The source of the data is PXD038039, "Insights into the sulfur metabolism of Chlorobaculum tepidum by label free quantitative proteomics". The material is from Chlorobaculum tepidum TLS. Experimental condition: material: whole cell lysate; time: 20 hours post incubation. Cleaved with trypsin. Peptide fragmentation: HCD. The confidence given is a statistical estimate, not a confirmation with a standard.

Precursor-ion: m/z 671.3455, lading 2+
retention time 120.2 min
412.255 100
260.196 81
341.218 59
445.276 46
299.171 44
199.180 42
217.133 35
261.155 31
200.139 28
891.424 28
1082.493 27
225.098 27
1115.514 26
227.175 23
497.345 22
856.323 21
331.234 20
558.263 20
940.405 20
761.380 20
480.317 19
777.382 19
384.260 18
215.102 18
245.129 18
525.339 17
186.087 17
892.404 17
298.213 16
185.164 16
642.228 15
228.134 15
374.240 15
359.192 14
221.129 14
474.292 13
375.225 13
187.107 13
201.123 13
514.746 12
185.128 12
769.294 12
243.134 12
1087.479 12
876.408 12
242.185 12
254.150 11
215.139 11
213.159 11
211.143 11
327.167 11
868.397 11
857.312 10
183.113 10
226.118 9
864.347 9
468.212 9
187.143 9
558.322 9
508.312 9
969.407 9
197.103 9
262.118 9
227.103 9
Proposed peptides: {"LISHNGMDVDIK": "99%"}
Elemental formula: C57H96N16O19S; Theoretical neutral mass: 1340.6758 Da; Mass error: +0.5 ppm; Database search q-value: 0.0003; Species: Chlorobaculum tepidum
Fragment annotation: 199.180 = a2 | 227.175 = b2 | 242.185 = y2-18 | 260.196 = y2 | 375.225 = y3 | 474.292 = y4 | 514.746 = y9^2+ | 558.263 = y10^2+ | 777.382 = y7 | 868.397 = b8 | 891.424 = y8 | 1082.493 = b10 | 1115.514 = y10